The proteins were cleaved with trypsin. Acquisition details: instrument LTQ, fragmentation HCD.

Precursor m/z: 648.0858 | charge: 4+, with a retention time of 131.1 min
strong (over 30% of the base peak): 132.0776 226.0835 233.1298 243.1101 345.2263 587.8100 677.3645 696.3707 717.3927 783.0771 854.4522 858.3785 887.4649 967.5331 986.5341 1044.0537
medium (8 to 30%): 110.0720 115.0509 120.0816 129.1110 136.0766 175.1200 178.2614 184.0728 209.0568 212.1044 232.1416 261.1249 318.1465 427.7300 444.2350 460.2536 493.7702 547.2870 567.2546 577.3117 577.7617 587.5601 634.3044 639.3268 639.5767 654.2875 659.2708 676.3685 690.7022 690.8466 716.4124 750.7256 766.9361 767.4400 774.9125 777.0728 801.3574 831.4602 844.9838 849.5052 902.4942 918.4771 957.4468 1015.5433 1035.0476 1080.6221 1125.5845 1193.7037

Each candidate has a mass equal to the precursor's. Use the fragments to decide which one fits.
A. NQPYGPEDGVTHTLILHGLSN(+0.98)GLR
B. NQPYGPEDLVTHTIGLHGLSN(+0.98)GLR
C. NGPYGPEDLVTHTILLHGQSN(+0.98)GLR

Answer: A
Matching the b and y ions to the spectrum gives 22 for A, 18 for B and 4 for C.

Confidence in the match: 0.99
Explained peaks: 110.0720 = Imm-H; 136.0766 = Imm-Y; 175.1200 = y1; 226.0835 = b2-NH3; 233.1298 = PY-CO internal; 243.1101 = b2; 261.1249 = PY internal; 318.1465 = PYG internal; 345.2263 = y3; 427.7300 = y8²⁺; 460.2536 = y4; 547.2870 = y5; 587.5601 = y22⁴⁺; 587.8100 = y22⁴⁺+i; 659.2708 = PYGPED internal; 677.3645 = y19³⁺; 696.3707 = y20³⁺; 716.4124 = y13²⁺; 717.3927 = y7; 750.7256 = y21³⁺; 766.9361 = y14²⁺; 767.4400 = y14²⁺+i; 783.0771 = y22³⁺; 844.9838 = y16²⁺; 854.4522 = y8; 902.4942 = y17²⁺; 967.5331 = y9; 1015.5433 = y19²⁺; 1035.0476 = y20-H2O²⁺; 1044.0537 = y20²⁺; 1080.6221 = y10; 1125.5845 = y21²⁺; 1193.7037 = y11